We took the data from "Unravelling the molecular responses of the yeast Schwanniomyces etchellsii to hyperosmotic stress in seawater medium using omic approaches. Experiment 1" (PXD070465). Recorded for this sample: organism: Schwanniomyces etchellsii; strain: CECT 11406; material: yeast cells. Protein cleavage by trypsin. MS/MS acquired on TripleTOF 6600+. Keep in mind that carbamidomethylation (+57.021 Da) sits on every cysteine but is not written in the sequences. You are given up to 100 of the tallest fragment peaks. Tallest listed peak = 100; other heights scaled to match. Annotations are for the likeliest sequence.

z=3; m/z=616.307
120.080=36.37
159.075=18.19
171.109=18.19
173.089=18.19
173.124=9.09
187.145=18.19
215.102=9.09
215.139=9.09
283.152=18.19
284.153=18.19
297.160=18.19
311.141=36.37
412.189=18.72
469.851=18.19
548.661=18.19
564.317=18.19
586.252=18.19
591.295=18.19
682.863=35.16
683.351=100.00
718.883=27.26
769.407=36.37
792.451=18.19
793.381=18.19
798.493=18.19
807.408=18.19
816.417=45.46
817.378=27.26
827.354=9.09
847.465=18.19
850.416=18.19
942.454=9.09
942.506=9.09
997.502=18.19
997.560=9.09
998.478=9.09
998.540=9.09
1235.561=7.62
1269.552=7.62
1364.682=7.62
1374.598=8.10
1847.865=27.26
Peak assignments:
Imm-F 120.080
internal APQ 297.160
b2 311.141
b3 412.189
y13^2+ 682.863
b8 850.416
y9 997.502
y13 1364.682
Candidates:
#1 FYTAPQAAGTIHGDLER (prob. 90%)
Modified residues: none
Monoisotopic mass: 1845.9010 Da
Explained intensity: 22%
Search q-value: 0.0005